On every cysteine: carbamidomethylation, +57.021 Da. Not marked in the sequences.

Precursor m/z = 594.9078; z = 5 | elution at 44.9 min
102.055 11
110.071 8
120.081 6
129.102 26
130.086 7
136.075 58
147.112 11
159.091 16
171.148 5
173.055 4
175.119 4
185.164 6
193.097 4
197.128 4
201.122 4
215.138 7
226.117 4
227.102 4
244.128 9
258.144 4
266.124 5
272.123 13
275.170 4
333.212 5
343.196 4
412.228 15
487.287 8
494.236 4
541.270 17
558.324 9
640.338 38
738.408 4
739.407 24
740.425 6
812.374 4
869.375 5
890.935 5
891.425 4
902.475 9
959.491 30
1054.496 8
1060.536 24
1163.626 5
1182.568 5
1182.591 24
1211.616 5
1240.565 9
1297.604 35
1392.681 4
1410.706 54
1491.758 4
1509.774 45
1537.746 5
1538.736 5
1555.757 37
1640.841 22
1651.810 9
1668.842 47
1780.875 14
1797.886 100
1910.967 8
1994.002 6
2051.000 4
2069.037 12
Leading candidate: KSASLAWGKPHYDGGLEITGYVVEHQK
Reliability: 0.99
Mods: none | Neutral mass: 2969.503 Da | Residues the ladder does not order: K1-L5, W7-H11, Y12-G15
Peak labels: 1797.886 b(17); 136.075 Imm-Y; 1668.842 b(16); 640.338 y(5); 1555.757 b(15); 959.491 y(8); 129.102 y(1)-H2O; 739.407 y(6); 1060.536 y(9); 1640.841 a(16); 541.270 y(4); 159.091 Imm-W; 412.228 y(3); 2069.037 b(20); 147.112 y(1); 102.055 Imm-E; 1651.810 b(16)-NH3; 902.475 y(7); 558.324 b(6); 1910.967 b(18); 110.071 Imm-H; 487.287 b(5); 130.086 y(1)-NH3; 215.138 int. IT; 1994.002 b(19)-H2O; 1163.626 b(11); 890.935 b(17)-NH3²⁺; 1538.736 b(15)-NH3; 266.124 int. HQ; 1537.746 b(15)-H2O; 343.196 int. ASLA; 197.128 int. IT-H2O; 258.144 y(2)-NH3; 275.170 y(2); 201.122 int. SL; 173.055 int. DG; 494.236 int. VEHQ

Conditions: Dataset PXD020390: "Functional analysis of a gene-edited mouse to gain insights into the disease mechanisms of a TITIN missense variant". Organism: Mus musculus. Experimental condition: material: heart. Cleavage enzyme: trypsin. The measurements were made on Q Exactive.